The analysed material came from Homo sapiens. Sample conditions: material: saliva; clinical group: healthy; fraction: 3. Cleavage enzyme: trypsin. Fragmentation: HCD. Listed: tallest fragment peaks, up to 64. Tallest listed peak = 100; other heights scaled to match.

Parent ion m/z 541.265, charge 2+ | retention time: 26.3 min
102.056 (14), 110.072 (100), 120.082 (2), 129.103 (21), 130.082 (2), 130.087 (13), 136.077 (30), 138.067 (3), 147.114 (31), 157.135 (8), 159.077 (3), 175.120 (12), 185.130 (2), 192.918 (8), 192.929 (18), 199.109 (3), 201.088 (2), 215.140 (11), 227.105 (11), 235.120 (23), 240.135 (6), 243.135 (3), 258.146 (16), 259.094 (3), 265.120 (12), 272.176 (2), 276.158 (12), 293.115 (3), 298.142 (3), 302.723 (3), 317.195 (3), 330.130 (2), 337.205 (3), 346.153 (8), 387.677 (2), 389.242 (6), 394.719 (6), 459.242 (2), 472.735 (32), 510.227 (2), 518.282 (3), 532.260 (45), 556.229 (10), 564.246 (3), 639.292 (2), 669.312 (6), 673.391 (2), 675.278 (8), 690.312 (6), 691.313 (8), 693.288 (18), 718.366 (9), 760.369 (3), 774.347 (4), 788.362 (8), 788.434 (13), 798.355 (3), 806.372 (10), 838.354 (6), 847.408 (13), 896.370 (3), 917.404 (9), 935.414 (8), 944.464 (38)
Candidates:
  HPQ[+0.9840]AEEIEK, 99%
From protein: Envoplakin (EVPL, Q92817)
Protein's organism: Homo sapiens
Residues the ladder does not order: A4-E5
Identified fragments: Imm-E 102.056; Imm-H 110.072; y1-H2O+ 129.103; y1-NH3+ 130.087; y1+ 147.114; internal-PQ[+0.9840]-CO 199.109; internal-Q[+0.9840]A 201.088; internal-EI-CO 215.140; internal-PQ[+0.9840] 227.105; b2+ 235.120; internal-EI 243.135; y2-H2O+ 258.146; internal-EE 259.094; y2+ 276.158; internal-PQ[+0.9840]A 298.142; internal-Q[+0.9840]AE 330.130; b3-H2O+ 346.153; y3+ 389.242; y8++ 472.735; y4+ 518.282; precursor-H2O++ 532.260; internal-PQ[+0.9840]AEE 556.229; b5+ 564.246; internal-PQ[+0.9840]AEEI 669.312; b6-H2O+ 675.278; b6+ 693.288; y6+ 718.366; b7-H2O+ 788.362; b7+ 806.372; y7+ 847.408; b8-H2O+ 917.404; b8+ 935.414; y8+ 944.464